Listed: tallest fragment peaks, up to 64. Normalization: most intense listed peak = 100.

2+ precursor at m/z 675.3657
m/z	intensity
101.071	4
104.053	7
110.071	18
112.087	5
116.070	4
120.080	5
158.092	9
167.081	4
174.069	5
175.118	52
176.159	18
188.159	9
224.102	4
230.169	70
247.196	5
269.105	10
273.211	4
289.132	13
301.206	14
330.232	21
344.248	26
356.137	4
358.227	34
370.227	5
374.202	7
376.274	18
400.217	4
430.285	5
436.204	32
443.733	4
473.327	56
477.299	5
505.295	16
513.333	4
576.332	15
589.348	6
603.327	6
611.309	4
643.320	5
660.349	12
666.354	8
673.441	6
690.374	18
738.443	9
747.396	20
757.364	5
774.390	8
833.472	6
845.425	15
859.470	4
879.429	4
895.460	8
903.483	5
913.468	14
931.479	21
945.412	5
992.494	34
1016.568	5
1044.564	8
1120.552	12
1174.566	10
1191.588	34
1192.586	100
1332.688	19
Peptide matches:
* [TMT6plex]-QFANGPSIMR (99%)
Elemental formula: C56[13C]4H97N16[15N]O16S
Theoretical neutral mass: 1348.7124 Da
Bond coverage: 8 of 9
Taxon: Nematostella vectensis
Neutral mass: 1348.717 Da
Order not fixed by the main ion series: P6-S7
Labelled peaks: 101.071 = immonium Q | 104.053 = immonium M | 112.087 = immonium R-NH3 | 120.080 = immonium F | 158.092 = y1-NH3 | 175.118 = y1 | 230.169 = tag ion | 289.132 = y2-NH3 | 330.232 = a1 | 358.227 = b1 | 477.299 = a2 | 505.295 = b2 | 576.332 = b3 | 603.327 = y5 | 643.320 = y6-NH3 | 660.349 = y6 | 666.354 = prec-H2O^2 | 690.374 = b4 | 747.396 = b5 | 757.364 = y7-NH3 | 774.390 = y7 | 845.425 = y8 | 903.483 = a7 | 913.468 = b7-H2O | 931.479 = b7 | 992.494 = y9 | 1016.568 = a8 | 1044.564 = b8

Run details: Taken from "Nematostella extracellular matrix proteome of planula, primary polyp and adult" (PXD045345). Species sampled: Nematostella vectensis. Conditions of this sample: material: decellularized mesoglea (extracellular matrix). Protease: trypsin. Instrument used: Q Exactive.